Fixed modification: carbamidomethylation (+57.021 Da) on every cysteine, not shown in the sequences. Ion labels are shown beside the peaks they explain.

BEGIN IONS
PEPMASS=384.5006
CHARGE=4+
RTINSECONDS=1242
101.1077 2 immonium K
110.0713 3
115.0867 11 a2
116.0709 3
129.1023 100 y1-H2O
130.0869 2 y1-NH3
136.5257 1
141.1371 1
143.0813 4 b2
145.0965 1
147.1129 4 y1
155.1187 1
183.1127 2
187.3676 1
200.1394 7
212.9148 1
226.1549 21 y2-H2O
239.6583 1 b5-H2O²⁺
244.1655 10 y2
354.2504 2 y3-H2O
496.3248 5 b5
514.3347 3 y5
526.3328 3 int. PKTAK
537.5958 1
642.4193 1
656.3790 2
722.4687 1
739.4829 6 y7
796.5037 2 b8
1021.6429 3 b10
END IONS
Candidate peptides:
1) AAKPKTAKPKAAKPK [99%]
Modified residues: none
Molecular formula: C70H127N21O17
Calculated mass: 1533.9719 Da
Bond coverage: 6 of 14
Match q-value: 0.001
From protein: Histone H1.4 (H1-4, P10412)
Position in protein: 198-212
Protein's organism: Homo sapiens
Measured neutral mass: 1533.973 Da

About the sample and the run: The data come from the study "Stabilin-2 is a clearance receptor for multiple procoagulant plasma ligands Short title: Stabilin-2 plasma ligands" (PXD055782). The sample material stems from Homo sapiens. Experimental condition: material: cultured cells incubated with human plasma; treatment: human plasma and biotin (TurboID proximity labeling); extract: streptavidin pull-down of biotinylated proteins. Protein cleavage by trypsin. The peptide ions were fragmented by HCD; the mass spectrometer was Q Exactive.